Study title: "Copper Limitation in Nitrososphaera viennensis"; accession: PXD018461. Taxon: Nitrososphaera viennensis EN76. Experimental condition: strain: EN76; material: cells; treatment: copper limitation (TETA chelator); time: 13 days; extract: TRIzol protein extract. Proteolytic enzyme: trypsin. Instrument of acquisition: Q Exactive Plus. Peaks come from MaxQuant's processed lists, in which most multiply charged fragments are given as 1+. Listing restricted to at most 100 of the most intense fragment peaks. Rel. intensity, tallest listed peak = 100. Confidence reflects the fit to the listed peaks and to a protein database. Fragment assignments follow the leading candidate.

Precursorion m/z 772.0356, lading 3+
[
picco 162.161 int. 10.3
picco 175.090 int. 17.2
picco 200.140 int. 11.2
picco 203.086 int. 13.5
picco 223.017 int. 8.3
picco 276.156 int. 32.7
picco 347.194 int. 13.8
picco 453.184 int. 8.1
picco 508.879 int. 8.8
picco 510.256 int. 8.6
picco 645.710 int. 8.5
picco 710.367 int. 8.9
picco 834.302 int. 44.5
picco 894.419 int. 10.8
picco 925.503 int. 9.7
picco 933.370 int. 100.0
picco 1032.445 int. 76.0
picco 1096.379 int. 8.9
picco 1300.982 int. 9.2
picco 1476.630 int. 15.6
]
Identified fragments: 276.16 [y(2) +KE], 347.19 [y(3) +A], 510.26 [y(4) +Y], 710.37 [y(6) +TV], 925.50 [y(8) +SK], 203.09 [b(2) +AM], 834.30 [b(7)], 933.37 [b(8) +V], 1032.45 [b(9) +V], 1476.63 [b(13)], 894.42 [b(16)-NH3 2+], 175.09 [a(2)], 200.14 [int AK]
Candidate: AMESHDYVVLEDSKTVYAKE, 0.99
Mods: none
Molecular formula: C101H156N24O36S
Monoisotopic mass: 2313.0835 Da
Bonds covered: 10 of 19
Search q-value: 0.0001
Organism: Nitrososphaera viennensis